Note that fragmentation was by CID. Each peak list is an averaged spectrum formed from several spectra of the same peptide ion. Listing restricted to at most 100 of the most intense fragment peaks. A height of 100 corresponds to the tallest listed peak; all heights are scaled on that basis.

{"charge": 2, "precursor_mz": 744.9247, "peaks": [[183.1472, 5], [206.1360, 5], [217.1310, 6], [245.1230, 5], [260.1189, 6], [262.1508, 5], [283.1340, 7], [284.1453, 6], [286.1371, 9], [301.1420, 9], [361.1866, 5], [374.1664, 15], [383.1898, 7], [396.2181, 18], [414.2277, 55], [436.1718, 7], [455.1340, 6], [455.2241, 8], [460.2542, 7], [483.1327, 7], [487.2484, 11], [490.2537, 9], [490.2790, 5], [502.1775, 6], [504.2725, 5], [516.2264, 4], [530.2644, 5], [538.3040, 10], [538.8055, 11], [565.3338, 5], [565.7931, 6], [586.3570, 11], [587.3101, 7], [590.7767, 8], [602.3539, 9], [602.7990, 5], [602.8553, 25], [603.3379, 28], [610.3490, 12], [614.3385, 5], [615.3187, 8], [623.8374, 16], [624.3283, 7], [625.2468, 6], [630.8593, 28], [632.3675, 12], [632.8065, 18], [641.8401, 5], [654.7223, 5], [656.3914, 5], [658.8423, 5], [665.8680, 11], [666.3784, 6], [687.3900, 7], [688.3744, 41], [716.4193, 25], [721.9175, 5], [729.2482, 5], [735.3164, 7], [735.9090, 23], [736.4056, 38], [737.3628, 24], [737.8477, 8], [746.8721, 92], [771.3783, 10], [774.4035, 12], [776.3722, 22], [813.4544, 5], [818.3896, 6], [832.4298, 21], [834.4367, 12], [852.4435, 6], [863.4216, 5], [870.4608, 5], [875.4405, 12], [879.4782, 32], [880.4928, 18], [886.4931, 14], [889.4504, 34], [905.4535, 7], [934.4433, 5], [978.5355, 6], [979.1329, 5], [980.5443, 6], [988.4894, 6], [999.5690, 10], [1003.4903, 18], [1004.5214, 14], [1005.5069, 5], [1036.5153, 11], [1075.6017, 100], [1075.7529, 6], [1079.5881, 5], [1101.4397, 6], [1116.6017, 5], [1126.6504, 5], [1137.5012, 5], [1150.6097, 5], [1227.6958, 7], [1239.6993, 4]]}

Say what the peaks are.
y2-17 (245.1230) | y2 (262.1508) | b3 (286.1371) | int N[Deamidated]GK (301.1420) | y3-17 (374.1664) | b4-18 (396.2181) | b4 (414.2277) | y4 (490.2537) | y9(2+) (538.3040) | y9(2+) 13C (538.8055) | int PVYIL (586.3570) | y10(2+) (602.3539) | y5 (603.3379) | b6 (610.3490) | b11(2+) (614.3385) | y11(2+) (630.8593) | y12(2+) (688.3744) | y6 (716.4193) | prec-18(2+) (735.9090) | prec-17(2+) (736.4056) | y7 (879.4782) | y7 13C (880.4928) | b8 (886.4931) | y8 (978.5355) | b9 (999.5690) | y9 (1075.6017) | b11 (1227.6958)

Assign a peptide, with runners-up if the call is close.
LN[Deamidated]GKPVYILVESR - very high